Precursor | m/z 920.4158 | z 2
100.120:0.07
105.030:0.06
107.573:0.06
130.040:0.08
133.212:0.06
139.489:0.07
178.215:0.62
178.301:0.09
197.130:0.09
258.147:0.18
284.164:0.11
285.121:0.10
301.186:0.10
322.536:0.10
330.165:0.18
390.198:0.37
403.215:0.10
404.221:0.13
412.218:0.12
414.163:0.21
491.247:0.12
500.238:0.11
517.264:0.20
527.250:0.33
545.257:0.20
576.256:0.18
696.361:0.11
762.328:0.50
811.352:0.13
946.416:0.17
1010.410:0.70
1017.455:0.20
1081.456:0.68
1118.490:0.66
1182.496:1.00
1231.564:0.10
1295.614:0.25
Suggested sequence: ISGASELTATM[Oxidation]GEADGGEK (0.90)
PTMs: oxidation on M11
Molecular formula: C73H122N20O33S
Monoisotopic mass: 1838.8204 Da
Mass error: -1.8 ppm
Explained intensity: 64%
Backbone bonds with an ion: 7 of 18
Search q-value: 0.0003
Assigned peaks: b3+ at 258.147; int(SEL) at 330.165; y4+ at 390.198; a6+ at 517.264; b6-H2O+ at 527.250; b6+ at 545.257; y8+ at 762.328; y17-H2O++ at 811.352; y10-CH4SO+ at 946.416; y10+ at 1010.410; y11-CH4SO+ at 1017.455; y11+ at 1081.456; y12-CH4SO+ at 1118.490; y12+ at 1182.496

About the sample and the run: The sample: run type: standard; material: synthetic tryptic peptide pool. Instrument used: Orbitrap Fusion ETD. Fragmentation used: HCD. The peptides are synthetic standards.